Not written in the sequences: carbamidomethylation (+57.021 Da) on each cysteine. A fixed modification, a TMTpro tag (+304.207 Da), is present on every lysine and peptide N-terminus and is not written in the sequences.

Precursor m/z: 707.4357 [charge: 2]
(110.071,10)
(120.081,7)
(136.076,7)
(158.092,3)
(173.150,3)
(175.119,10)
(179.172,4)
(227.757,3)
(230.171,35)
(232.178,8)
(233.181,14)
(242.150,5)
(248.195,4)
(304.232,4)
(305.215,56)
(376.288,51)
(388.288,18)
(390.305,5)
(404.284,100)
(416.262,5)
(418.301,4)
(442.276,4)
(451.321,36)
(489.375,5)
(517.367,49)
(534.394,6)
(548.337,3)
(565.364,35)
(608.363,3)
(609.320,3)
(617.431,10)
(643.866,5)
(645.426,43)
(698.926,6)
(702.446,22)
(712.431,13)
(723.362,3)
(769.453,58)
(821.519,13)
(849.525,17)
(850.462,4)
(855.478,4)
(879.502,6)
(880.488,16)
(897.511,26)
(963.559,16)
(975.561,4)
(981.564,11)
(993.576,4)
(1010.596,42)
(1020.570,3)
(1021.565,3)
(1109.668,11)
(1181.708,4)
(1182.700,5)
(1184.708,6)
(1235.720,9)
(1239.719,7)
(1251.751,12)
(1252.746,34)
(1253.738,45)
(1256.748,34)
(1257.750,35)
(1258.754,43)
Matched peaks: 451.321 y1, 565.364 y2, 712.431 y3, 769.453 y4, 897.511 y5, 1010.596 y6, 404.284 b1, 517.367 b2, 645.426 b3, 702.446 b4, 963.559 b6, 548.337 y2-NH3, 880.488 y5-NH3, 993.576 y6-NH3, 376.288 a1, 489.375 a2, 617.431 a3, 698.926 prec-NH3 2+, 242.150 int. LQ, 120.081 Imm-F, 305.215 whole tag
Putative peptide: VLQGFNK
Confidence: 99%
Close rivals: none
Modifications: only the fixed ones | Elemental formula: C53[13C]14H110N12[15N]4O16 | Bonds covered: 6 of 6 | Observed mass: 1412.857 Da | Order not shown by the fragments: none

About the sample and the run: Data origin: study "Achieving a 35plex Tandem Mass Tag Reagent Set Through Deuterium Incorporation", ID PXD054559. The material is from Homo sapiens. Cleavage enzyme: trypsin. Spectra were acquired by HCD fragmentation.